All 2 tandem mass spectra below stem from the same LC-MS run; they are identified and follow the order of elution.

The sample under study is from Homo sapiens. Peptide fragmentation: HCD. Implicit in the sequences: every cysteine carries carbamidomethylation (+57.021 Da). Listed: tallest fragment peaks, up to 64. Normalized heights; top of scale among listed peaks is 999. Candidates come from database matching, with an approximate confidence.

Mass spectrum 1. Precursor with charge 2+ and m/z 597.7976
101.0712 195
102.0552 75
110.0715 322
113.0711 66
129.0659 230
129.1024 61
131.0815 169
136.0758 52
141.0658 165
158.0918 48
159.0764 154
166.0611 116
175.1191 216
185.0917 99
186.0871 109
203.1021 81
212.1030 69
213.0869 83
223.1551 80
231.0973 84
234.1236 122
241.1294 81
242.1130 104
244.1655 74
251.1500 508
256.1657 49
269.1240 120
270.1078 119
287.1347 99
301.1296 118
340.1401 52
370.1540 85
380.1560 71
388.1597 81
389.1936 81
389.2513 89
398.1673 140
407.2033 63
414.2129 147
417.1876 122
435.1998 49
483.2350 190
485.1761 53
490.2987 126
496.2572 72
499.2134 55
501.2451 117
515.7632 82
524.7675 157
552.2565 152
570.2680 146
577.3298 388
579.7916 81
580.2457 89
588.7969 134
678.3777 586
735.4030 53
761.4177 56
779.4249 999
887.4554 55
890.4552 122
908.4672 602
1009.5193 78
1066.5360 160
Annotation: 175.1191 y(1); 389.2513 y(3); 490.2987 y(4); 577.3298 y(5); 678.3777 y(6); 779.4249 y(7); 908.4672 y(8); 1009.5193 y(9); 1066.5360 y(10); 129.0659 b(2); 186.0871 b(3); 287.1347 b(4); 761.4177 y(7)-H2O; 890.4552 y(8)-H2O; 496.2572 y(9)-H2O++; 524.7675 y(10)-H2O++; 269.1240 b(4)-H2O; 398.1673 b(5)-H2O; 499.2134 b(6)-H2O; 101.0712 a(2); 158.0918 a(3); 588.7969 parent-H2O++; 131.0815 GT-CO internal; 141.0658 GT-H2O internal; 159.0764 GT internal; 185.0917 TT-H2O internal; 203.1021 TT internal; 213.0869 TE-H2O internal; 231.0973 TE internal; 102.0552 imm(E)
Peptide call: GAGTETTSTTLR
Assignment confidence: 0.90
Cleavages seen: 9 of 11; Precursor neutral mass: 1193.581 Da

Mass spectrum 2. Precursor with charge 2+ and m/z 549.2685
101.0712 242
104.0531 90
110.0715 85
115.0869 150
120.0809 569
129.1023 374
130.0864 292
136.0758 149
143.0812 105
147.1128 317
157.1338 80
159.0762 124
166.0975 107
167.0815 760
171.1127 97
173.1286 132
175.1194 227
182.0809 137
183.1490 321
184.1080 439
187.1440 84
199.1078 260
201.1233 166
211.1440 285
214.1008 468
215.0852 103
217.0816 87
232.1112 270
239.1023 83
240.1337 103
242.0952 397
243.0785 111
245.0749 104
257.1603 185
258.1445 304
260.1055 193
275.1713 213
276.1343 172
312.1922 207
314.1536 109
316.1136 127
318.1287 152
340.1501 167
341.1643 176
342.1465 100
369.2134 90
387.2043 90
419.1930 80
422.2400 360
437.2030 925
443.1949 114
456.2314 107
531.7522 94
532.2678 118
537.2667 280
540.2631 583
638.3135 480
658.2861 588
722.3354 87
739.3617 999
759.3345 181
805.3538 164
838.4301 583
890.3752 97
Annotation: 147.1128 y(1); 275.1713 y(2); 422.2400 y(3); 537.2667 y(4); 638.3135 y(5); 739.3617 y(6); 838.4301 y(7); 260.1055 b(2); 129.1023 y(1)-H2O; 130.0864 y(1)-NH3; 257.1603 y(2)-H2O; 258.1445 y(2)-NH3; 722.3354 y(6)-NH3; 242.0952 b(2)-H2O; 243.0785 b(2)-NH3; 341.1643 b(3)-H2O; 342.1465 b(3)-NH3; 443.1949 b(4)-NH3; 658.2861 b(6)-H2O; 805.3538 b(7)-H2O; 101.0712 a(1); 232.1112 a(2); 540.2631 parent-H2O++; 173.1286 VT-CO internal; 201.1233 VT internal; 217.0816 TD internal; 276.1343 FQ internal; 318.1287 TTD internal; 104.0531 imm(M); 120.0809 imm(F)
Peptide call: QMVTTDFQK
Assignment confidence: 0.99
Cleavages seen: 7 of 8; Protein match: Proteasome subunit beta type-3 (PSMB3, P49720); Organism: Homo sapiens; Precursor neutral mass: 1096.522 Da